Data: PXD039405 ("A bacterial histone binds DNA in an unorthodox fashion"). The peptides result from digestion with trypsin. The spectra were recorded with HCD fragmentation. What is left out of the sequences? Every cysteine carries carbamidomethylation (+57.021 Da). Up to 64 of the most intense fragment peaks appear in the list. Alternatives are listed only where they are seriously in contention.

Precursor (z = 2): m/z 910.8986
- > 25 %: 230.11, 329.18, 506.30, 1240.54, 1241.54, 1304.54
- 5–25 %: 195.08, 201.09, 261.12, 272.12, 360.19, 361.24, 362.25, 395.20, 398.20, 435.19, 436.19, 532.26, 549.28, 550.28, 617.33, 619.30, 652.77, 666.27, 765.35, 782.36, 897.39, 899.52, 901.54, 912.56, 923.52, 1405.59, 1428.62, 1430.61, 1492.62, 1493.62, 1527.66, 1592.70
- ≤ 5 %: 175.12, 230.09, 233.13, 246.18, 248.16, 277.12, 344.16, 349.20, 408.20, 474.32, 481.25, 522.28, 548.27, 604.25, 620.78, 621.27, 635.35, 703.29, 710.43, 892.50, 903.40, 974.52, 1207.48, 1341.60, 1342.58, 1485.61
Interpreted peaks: 230.11 b(2), 1241.54 y(10)-CH4SO M+1, 1240.54 y(10)-CH4SO, 1304.54 y(10), 329.18 b(3), 652.77 y(10)^2, 1428.62 y(12)-CH4SO, 782.36 y(6), 1493.62 y(12) M+1, 395.20 y(3), 532.26 y(4), 1492.62 y(12), 619.30 y(5), 897.39 y(7), 1405.59 y(11), 398.20 b(4)-H2O, 621.27 y(10)-CH4SO^2 M+1, 620.78 y(10)-CH4SO^2, 1207.48 y(9), 175.12 y(1), 604.25 y(9)^2
Best hit: TQVSTPYM[Oxidation]DYSHGYR
Reliability: 0.99
Modified residues: oxidation on M8
Molecular formula: C79H113N21O27S
Theoretical neutral mass: 1819.7835 Da
Bonds covered: 11 of 14
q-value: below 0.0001
Taxon: Bdellovibrio bacteriovorus
Neutral mass: 1819.783 Da
Order taken from the database: T1-Q2, Y7-M8, G13-Y14